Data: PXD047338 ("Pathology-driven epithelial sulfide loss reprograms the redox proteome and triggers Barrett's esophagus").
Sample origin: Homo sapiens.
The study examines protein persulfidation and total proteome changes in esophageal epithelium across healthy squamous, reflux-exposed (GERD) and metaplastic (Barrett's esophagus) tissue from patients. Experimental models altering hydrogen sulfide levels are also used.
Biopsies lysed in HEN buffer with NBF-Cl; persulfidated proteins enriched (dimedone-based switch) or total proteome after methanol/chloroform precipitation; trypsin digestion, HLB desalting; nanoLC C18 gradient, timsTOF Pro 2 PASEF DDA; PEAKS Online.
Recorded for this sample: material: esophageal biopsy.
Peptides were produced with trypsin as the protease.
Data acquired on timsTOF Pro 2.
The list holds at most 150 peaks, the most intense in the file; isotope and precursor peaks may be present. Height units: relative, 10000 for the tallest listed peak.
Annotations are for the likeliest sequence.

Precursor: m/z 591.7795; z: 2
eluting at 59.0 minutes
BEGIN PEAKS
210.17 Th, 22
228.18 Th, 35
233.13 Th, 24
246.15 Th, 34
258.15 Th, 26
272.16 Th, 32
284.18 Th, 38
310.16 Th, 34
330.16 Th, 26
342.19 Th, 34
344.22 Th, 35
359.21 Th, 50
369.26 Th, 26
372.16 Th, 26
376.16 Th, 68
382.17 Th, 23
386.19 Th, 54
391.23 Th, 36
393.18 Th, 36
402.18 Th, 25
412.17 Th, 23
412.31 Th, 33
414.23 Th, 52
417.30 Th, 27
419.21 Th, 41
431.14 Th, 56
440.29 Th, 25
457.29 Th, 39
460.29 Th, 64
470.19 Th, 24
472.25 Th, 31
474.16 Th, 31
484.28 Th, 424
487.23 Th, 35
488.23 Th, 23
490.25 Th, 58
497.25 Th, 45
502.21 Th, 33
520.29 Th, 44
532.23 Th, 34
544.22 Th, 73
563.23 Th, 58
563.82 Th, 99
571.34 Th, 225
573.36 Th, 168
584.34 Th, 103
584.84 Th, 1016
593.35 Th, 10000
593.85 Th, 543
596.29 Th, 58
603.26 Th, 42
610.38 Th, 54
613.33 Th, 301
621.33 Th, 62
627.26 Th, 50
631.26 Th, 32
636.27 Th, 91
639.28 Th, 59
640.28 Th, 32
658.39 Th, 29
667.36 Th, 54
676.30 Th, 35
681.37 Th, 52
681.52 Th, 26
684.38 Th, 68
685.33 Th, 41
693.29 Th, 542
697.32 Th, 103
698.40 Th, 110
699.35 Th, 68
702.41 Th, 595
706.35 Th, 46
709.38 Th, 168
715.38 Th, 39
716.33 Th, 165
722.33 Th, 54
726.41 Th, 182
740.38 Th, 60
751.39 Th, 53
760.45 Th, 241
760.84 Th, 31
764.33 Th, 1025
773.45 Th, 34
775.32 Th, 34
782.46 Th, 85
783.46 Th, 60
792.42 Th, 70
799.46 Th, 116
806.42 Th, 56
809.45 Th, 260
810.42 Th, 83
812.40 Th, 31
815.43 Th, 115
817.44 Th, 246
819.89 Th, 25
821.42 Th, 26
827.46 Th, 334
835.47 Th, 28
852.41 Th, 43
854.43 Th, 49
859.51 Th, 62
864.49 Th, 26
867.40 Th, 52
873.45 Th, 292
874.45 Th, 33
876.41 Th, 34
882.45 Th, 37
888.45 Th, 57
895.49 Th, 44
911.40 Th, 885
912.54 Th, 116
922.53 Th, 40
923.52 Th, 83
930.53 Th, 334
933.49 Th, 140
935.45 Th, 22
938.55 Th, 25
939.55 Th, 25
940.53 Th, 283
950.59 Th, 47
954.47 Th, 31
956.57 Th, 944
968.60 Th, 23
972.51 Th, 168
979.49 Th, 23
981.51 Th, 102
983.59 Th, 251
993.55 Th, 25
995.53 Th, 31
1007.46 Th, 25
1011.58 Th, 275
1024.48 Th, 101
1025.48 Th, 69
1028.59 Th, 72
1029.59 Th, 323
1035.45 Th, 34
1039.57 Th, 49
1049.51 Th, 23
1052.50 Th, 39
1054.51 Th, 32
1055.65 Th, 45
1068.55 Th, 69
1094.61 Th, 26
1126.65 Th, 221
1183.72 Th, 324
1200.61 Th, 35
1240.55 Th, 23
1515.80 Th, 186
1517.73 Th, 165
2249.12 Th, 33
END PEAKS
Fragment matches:
393.18: y2 +W(diox)R
636.27: y4 +NE
693.29: y5 +G
764.33: y6 +A
911.40: y7 +F
1024.48: y8 +L
272.16: b3 +SAL
376.16: y2-NH3
1007.46: y8-NH3
1025.48: y8 M+1
Possible identities: {"SALFAGNEW(diox)R": "good"}
PTMs: dioxidation on W9 | Elemental formula: C52H75N15O17 | Monoisotopic mass: 1181.5465 Da | Precursor error: -1.8 ppm | Explained intensity: 11% | Bonds covered: 6 of 9 | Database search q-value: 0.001 | Protein: Tripartite motif-containing protein 29 (TRIM29, Q14134) | Position in protein: 67-76 | Taxon: Homo sapiens